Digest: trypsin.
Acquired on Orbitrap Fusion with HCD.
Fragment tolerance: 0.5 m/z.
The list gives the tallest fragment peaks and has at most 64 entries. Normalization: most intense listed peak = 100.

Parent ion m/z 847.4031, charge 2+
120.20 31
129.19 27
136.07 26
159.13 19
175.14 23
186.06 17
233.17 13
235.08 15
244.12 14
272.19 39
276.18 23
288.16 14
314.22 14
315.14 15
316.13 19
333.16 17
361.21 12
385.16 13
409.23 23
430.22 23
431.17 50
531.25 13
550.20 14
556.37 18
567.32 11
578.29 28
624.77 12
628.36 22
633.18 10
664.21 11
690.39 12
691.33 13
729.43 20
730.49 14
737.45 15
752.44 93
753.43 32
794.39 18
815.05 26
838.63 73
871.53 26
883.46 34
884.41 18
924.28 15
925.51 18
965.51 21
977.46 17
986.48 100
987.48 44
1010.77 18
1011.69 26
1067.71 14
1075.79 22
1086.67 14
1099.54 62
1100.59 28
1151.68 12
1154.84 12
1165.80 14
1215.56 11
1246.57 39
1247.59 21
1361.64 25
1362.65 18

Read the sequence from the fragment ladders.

Charge 2+ and m/z 847.4031 put the neutral mass of the precursor at 1692.792 Da.

y ladder, starting at 19.018 for water plus a proton, read from the C-terminus:
y1 175.14: +156.12 = R
y2 272.19: +97.05 = P
y3 409.23: +137.04 = H
y4 556.37: +147.14 = F
y6 752.44: +196.07 = a gap, perhaps P + V
y7 883.46: +131.02 = M
y8 986.48: +103.02 = C
y9 1099.54: +113.06 = L/I
y10 1246.57: +147.03 = F
y11 1361.64: +115.07 = D
The gap from the last y ion to the whole peptide (MH+) is 332.16, which corresponds to an unassigned stretch

b ladder from the N-terminus, baseline proton = 1.007:
b2 186.06: +185.05 = a gap, perhaps A + N, or G + K/Q
b3 333.16: +147.10 = F

From these steps alone: <gap 185.05>FDFLCM<gap 196.07>FHPR. Any L could be I.

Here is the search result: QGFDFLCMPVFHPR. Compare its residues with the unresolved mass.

185.05 Da is QG, whose residues add up to 185.080.
196.07 Da is PV, whose residues add up to 196.121.
Total: 1692.790 Da calculated, 1692.792 Da from the precursor.

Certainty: high
Interpreted peaks: 986.48 = y8, 752.44 = y6, 838.63 = precursor-H2O^2, 1099.54 = y9, 431.17 = b4-NH3, 987.48 = y8 M+1, 272.19 = y2, 1246.57 = y10, 883.46 = y7, 753.43 = y6 M+1, 120.20 = F immonium, 1100.59 = y9 M+1, 578.29 = b5-NH3, 1361.64 = y11, 175.14 = y1, 430.22 = b4-H2O, 409.23 = y3, 1247.59 = y10 M+1, 316.13 = b3-NH3, 556.37 = y4, 1362.65 = y11 M+1, 794.39 = b7-NH3, 884.41 = y7 M+1, 186.06 = b2, 333.16 = b3, 924.28 = b8-H2O, 315.14 = b3-H2O, 550.20 = y9^2, 691.33 = b6-NH3, 690.39 = b6-H2O, 567.32 = a5